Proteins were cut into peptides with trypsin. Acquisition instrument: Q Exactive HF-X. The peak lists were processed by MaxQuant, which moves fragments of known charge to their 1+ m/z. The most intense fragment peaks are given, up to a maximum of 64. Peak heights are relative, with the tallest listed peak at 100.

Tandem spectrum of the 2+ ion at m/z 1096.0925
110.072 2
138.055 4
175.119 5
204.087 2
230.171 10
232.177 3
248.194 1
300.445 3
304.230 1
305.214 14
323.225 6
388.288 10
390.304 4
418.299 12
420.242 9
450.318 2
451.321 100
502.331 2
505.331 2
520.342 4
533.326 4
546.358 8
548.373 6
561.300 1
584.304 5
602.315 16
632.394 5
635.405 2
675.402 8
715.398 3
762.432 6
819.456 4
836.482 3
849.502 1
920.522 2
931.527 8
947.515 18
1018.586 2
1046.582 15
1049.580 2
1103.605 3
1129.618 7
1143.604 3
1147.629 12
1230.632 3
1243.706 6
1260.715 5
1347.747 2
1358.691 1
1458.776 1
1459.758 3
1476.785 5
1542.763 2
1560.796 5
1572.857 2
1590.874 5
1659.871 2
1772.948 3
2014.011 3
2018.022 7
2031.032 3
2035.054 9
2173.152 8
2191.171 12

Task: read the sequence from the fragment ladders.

Precursor: m/z 1096.0925; charge: 2+; neutral mass: 2190.170 Da.

y ladder from the C-terminus, baseline water + proton = 19.018:
y1 451.321: +432.303 = K(+304.21)
y2 602.315: +150.994 = C(+47.98)
y3 715.398: +113.083 = L/I
From: last y ion; to: whole peptide (MH+); difference: 1475.78 = an unread stretch

The b series goes from the N-terminus, and its starting value is a proton (1.007):
b1 418.299: +417.292 = L/I with the terminal +304.21
b2 546.358: +128.059 = Q
b3 675.402: +129.044 = E
b4 762.432: +87.030 = S
b5 819.456: +57.024 = G
b6 947.515: +128.059 = Q
b7 1046.582: +99.067 = V
b8 1147.629: +101.047 = T
b9 1260.715: +113.086 = L/I
b10 1347.747: +87.032 = S
b11 1476.785: +129.038 = E
Between the last b ion and the whole peptide (MH+ - H2O): 696.38 = an unread stretch

The matched peptide is [+304.2071]-LQESGQVTISELC[+47.9847]K[+304.2071], calculated mass 2190.170 Da. Caveat: nothing in these steps tells L from I.

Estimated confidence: 0.90
Fragment ions: whole tag = 305.214; a1+ = 390.304; b1+ = 418.299; y1+ = 451.321; b2+ = 546.358; y2-H2O+ = 584.304; y2+ = 602.315; b3+ = 675.402; y3+ = 715.398; b4+ = 762.432; b5+ = 819.456; b6+ = 947.515; a7+ = 1018.586; b7+ = 1046.582; b8-H2O+ = 1129.618; b8+ = 1147.629; b9+ = 1260.715; b10+ = 1347.747; b11-H2O+ = 1458.776; b11-NH3+ = 1459.758; b11+ = 1476.785; b12-NH3+ = 1572.857; parent+ = 2191.171